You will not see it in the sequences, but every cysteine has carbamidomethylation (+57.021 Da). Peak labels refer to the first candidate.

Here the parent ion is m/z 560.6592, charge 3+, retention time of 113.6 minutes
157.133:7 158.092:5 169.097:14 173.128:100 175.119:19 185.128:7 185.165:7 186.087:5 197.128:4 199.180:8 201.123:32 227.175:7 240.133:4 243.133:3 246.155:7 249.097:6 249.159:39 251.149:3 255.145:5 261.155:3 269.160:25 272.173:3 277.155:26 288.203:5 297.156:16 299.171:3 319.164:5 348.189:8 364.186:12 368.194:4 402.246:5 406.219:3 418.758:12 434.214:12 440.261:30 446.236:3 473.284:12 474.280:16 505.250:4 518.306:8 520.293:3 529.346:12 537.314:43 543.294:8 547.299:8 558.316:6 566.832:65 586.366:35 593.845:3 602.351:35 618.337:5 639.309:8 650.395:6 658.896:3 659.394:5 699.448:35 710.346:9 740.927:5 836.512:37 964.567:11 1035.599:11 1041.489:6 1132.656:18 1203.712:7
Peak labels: internal LA-CO (157.133), y1-NH3 (158.092), internal AP (169.097), a2 (173.128), y1 (175.119), internal LA (185.128), internal AN (186.087), internal IL-CO (199.180), b2 (201.123), internal IL (227.175), internal APA (240.133), internal LY-CO (249.159), internal HI (251.149), internal LY (277.155), y2 (288.203), internal PAQ (297.156), internal LAN (299.171), internal YLA (348.189), b3 (364.186), internal APAQ (368.194), y3 (402.246), y7++ (418.758), internal PAQH (434.214), y4 (473.284), y9++ (518.306), internal PAQHI (547.299), y10-NH3++ (558.316), y10++ (566.832), y5 (586.366), y11++ (602.351), y12++ (658.896), y6 (699.448), y7 (836.512), y8 (964.567), y9 (1035.599), y10 (1132.656)
Likeliest peptide: SLYLAPAQHILANLR
Estimated probability: 99%
Modifications: none
Elemental formula: C77H126N22O20
Theoretical neutral mass: 1678.9519 Da
Precursor error: +2.3 ppm
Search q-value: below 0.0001
Protein: Phosphoglycerate mutase family protein (SPO0523, Q5LW20)
Position in protein: 83-97
Organism: Ruegeria pomeroyi
Neutral mass: 1678.956 Da

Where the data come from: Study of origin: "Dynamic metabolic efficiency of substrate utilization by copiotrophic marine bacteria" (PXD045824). The study's record names Alteromonas macleodii and Ruegeria pomeroyi DSS-3. Conditions of this sample: strain: DSS-3; material: cells; medium: acetate. Digestion protease: trypsin. Instrument = Orbitrap Fusion.